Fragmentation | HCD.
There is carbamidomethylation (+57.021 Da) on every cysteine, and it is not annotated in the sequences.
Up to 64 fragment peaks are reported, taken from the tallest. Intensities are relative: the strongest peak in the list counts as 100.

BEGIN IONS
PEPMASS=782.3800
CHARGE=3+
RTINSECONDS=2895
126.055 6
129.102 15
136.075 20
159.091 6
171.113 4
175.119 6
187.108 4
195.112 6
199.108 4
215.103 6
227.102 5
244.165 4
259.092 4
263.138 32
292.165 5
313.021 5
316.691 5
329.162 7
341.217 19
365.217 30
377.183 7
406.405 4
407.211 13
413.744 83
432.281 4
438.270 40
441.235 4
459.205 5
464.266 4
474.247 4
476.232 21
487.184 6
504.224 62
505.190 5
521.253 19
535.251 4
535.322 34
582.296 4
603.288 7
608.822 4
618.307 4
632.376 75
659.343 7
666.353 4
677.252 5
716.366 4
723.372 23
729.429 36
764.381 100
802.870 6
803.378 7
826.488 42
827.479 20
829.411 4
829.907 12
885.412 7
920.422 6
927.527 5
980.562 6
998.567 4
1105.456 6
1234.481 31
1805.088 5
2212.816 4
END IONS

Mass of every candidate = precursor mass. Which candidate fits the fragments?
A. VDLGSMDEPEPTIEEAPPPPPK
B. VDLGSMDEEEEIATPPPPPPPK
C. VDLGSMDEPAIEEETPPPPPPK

Option: B; peptide: VDLGSMDEEEEIATPPPPPPPK.

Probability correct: 99%
What each peak is: 244.165: y2 | 341.217: y3 | 171.113: y3++ | 438.270: y4 | 535.322: y5 | 632.376: y6 | 316.691: y6++ | 729.429: y7 | 365.217: y7++ | 826.488: y8 | 413.744: y8++ | 927.527: y9 | 464.266: y9++ | 998.567: y10 | 215.103: b2 | 603.288: b6 | 1234.481: b11 | 129.102: y1-H2O | 980.562: y10-H2O | 187.108: a2 | 195.112: internal-PP | 199.108: internal-TP | 259.092: internal-EE | 292.165: internal-PPP